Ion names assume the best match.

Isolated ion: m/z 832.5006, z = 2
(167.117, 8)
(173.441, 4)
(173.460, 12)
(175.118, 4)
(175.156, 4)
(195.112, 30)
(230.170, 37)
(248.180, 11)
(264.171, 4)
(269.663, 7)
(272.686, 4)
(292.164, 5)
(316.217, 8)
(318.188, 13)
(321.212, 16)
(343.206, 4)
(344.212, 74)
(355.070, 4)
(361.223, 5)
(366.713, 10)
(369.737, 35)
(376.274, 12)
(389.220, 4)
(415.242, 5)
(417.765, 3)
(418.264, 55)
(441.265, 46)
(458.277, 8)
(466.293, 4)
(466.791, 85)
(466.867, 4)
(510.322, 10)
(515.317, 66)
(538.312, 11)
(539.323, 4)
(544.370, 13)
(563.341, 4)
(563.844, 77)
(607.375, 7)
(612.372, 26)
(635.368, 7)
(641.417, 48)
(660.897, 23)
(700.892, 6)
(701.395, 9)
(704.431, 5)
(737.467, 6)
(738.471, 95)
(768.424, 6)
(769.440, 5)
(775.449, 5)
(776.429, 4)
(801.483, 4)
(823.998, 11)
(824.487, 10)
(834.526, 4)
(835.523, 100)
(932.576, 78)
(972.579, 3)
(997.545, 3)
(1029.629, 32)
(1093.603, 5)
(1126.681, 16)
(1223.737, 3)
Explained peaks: {"y1 +K[+229.1629]": 376.274, "y3 +PA": 544.370, "y4 +P": 641.417, "y5 +P": 738.471, "y6 +P": 835.523, "y6(2+)": 418.264, "y7 +P": 932.576, "y7(2+)": 466.791, "y8 +P": 1029.629, "y8(2+)": 515.317, "y9 +P": 1126.681, "y9(2+)": 563.844, "y10 +P": 1223.737, "y10(2+)": 612.372, "y11(2+) +P": 660.897, "b1 +[+229.1629]-N": 344.212, "b2 +P": 441.265, "b4 +PP": 635.368, "y7-NH3(2+)": 458.277, "a1": 316.217, "a3": 510.322, "a4": 607.375, "int. PP-CO": 167.117, "int. PP": 195.112, "int. PPP": 292.164, "int. PPPP": 389.220, "cleaved tag": 230.170}
Interpretation: [+229.1629]-NPPPPPPPPPAK[+229.1629] (confidence 0.99)
Molecular formula: C74[13C]8H128N16[15N]2O18
Calculated monoisotopic mass: 1662.9863 Da
Precursor error: +0.2 ppm
Share of listed intensity explained: 79%
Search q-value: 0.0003
Residues the ladder does not order: P10-A11

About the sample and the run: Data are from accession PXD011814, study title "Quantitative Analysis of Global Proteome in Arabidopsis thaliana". Species sampled: Arabidopsis thaliana. Recorded for this sample: material: seedling. Proteins were subjected to digestion with trypsin. The mass spectrometer used was Q Exactive, with HCD as the fragmentation method.